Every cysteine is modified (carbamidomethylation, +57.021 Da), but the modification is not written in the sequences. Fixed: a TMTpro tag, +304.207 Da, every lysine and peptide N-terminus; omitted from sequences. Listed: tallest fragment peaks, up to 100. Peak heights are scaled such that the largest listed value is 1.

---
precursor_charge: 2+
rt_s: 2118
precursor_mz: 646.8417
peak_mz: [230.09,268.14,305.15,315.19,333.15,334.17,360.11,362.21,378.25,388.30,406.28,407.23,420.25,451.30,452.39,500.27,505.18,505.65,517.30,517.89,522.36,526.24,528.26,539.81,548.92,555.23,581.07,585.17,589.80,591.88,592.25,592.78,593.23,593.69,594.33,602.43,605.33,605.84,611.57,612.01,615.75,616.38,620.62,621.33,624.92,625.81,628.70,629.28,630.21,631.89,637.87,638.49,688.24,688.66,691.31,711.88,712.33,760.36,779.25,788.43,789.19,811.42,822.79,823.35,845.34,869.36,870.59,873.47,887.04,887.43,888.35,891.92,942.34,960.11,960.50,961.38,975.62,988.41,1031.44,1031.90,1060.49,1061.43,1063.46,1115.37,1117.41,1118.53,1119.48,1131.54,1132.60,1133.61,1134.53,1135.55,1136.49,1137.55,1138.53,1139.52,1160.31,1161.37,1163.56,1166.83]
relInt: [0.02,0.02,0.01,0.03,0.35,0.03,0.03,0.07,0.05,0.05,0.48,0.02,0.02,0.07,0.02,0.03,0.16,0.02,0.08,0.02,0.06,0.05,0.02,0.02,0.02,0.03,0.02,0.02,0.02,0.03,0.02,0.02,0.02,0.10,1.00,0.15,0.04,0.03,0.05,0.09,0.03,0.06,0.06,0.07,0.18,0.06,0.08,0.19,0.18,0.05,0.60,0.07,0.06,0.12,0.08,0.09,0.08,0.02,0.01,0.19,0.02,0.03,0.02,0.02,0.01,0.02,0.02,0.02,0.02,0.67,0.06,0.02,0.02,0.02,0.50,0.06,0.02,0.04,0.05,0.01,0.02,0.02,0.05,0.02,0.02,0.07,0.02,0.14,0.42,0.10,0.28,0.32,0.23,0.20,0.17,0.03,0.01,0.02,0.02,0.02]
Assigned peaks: 333.15 [y3], 505.18 [y5], 691.31 [y7], 887.43 [y9], 406.28 [b1], 602.43 [b3], 788.43 [b5], 960.50 [b7], 1031.44 [b8], 1118.53 [b9], 315.19 [y3-18], 378.25 [a1], 637.87 [precursor-18^2+], 407.23 [b1 isotope], 888.35 [y9 isotope], 961.38 [b7 isotope], 1119.48 [b9 isotope]
Proposed sequence: TPVGEGDASR - secure, 99%
PTMs: only the fixed ones | Chemical formula: C47[13C]7H90N14[15N]2O20 | Monoisotopic mass: 1291.6693 Da | Mass error: -0.3 ppm | Intensity explained: 37% | Bonds covered: 6 of 9 | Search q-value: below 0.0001 | Organism: Streptomyces formicae | Neutral mass: 1291.669 Da

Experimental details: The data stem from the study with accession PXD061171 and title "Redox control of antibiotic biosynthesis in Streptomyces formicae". The sample derives from Streptomyces formicae. Experimental condition: material: whole-cell biomass; medium: SFM agar; time: 5 days growth. The proteins underwent trypsin digestion. Precursors were fragmented using CID; instrument: Orbitrap Eclipse. Expect fragment mass errors of up to 0.5 m/z.